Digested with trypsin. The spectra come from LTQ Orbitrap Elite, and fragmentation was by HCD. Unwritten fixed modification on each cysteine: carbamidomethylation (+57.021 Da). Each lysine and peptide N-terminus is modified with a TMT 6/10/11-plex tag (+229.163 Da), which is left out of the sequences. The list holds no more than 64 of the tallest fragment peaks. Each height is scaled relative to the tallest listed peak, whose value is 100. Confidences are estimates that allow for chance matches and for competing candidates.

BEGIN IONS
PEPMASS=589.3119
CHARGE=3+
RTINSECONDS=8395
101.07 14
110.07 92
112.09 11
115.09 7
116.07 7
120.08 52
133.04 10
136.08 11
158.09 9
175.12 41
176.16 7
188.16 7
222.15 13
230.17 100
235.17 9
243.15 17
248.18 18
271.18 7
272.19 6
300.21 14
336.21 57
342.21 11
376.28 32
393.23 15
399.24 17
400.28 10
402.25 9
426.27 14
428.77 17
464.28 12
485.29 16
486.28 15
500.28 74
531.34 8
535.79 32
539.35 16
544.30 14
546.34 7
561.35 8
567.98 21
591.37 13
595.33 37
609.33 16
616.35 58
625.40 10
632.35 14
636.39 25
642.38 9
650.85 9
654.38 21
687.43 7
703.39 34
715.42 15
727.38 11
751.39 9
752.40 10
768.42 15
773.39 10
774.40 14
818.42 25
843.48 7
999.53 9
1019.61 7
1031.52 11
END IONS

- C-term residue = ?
  R (arginine).

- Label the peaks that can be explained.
  y1 at 175.12; y3 at 402.25; b2 2+ at 222.15; b4 2+ at 336.21; b5 2+ at 393.23; b7 2+ at 500.28; b8 2+ at 535.79; b9 2+ at 609.33; y1-NH3 at 158.09; y2-NH3 at 271.18; y4-CH4SO at 485.29; y5-CH4SO at 632.35; y6-CH4SO at 703.39; y7-CH4SO at 818.42; y9-CH4SO at 1031.52; b2-NH3 at 426.27; b3-NH3 at 539.35; b4-NH3 at 654.38; b5-NH3 at 768.42; prec-CH4SO 3+ at 567.98; imm R-NH3 at 112.09; imm F at 120.08; intact tag at 230.17

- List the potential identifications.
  {"GRIDNVDAFM[Oxidation]NIR": 0.99}

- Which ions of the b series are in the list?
  b2, b4, b5, b7, b8 and b9.

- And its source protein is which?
  U7 snRNA-associated Sm-like protein LSm10 (Lsm10, Q8QZX5), residues 41 to 53.

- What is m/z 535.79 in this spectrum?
  That's b8 2+ at m/z 535.79, in other words the first 8 residues (GRIDNVDA), charge 2+.